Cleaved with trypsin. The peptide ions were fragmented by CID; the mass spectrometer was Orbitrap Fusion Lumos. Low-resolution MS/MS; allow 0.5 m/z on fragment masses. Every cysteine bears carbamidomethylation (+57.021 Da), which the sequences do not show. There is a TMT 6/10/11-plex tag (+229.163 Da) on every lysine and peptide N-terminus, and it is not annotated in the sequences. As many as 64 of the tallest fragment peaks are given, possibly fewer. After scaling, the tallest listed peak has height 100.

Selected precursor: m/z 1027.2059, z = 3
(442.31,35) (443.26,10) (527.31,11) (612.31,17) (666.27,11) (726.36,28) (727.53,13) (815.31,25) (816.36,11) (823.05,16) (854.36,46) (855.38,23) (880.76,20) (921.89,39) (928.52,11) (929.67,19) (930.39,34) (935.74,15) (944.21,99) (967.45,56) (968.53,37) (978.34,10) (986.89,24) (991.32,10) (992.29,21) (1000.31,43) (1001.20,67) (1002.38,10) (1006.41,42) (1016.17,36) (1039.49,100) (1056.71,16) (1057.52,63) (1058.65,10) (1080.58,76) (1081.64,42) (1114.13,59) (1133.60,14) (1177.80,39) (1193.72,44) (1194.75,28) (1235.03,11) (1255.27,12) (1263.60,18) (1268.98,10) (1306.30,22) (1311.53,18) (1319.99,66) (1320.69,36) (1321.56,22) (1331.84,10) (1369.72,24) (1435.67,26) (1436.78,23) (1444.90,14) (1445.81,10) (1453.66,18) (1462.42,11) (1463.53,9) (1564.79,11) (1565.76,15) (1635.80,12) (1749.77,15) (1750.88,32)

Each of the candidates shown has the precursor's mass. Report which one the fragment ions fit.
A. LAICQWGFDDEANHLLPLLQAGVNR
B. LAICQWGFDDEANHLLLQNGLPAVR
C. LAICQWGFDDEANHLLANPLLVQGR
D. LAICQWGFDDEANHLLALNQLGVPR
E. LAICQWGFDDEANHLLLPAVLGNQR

Chosen: B (LAICQWGFDDEANHLLLQNGLPAVR). Match counts for b and y ions: 20 for A, 28 for B, 21 for C, 20 for D and 22 for E.

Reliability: 99%
Peak assignments:
y4 442.31
y4 13C 443.26
b3 527.31
y6 612.31
y12 2+ 666.27
y7 726.36
y7 13C 727.53
b5 815.31
b5 13C 816.36
y15 2+ 823.05
y8 854.36
y8 13C 855.38
y16 2+ 880.76
b14 2+ 944.21
y9 967.45
y9 13C 968.53
b15 2+ 1000.31
b16 2+ 1057.52
y10 1080.58
y10 13C 1081.64
b18 2+ 1177.80
y11 1193.72
y11 13C 1194.75
b19 2+ 1235.03
b20 2+ 1263.60
b21 2+ 1319.99
b9 1320.69
b9 13C 1321.56
b10 1435.67
b10 13C 1436.78
b24 2+ 1453.66
b11 1564.79
b12 1635.80
b13 1749.77